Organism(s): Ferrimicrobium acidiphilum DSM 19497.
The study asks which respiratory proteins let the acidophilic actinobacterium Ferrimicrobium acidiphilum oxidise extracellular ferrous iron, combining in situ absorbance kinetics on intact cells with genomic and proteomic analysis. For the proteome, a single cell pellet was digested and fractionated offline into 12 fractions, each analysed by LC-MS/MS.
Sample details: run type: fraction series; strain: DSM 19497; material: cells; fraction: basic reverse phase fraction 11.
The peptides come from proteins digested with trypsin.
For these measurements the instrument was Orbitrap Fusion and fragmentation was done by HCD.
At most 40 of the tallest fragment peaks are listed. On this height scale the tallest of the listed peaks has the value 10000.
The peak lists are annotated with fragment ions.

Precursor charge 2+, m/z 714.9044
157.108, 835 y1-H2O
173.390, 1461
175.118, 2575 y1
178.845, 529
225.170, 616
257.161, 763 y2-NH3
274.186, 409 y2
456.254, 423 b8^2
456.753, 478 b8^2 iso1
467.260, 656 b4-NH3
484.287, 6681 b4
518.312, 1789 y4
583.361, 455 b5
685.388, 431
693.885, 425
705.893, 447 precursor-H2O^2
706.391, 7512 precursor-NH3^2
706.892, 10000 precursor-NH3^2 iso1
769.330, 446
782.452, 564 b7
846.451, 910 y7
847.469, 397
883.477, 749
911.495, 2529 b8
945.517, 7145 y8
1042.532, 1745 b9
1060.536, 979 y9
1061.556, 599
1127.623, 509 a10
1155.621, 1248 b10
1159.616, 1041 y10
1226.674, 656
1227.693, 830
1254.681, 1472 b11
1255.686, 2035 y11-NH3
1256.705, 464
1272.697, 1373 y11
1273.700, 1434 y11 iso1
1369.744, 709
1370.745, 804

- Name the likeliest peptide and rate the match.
  1. RLVDVAQEMIVR - 0.99

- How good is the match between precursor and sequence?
  We calculate m/z 714.9032, so the error is +1.7 ppm.

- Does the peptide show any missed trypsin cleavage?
  Missed cleavages: 1; C-terminal to R1.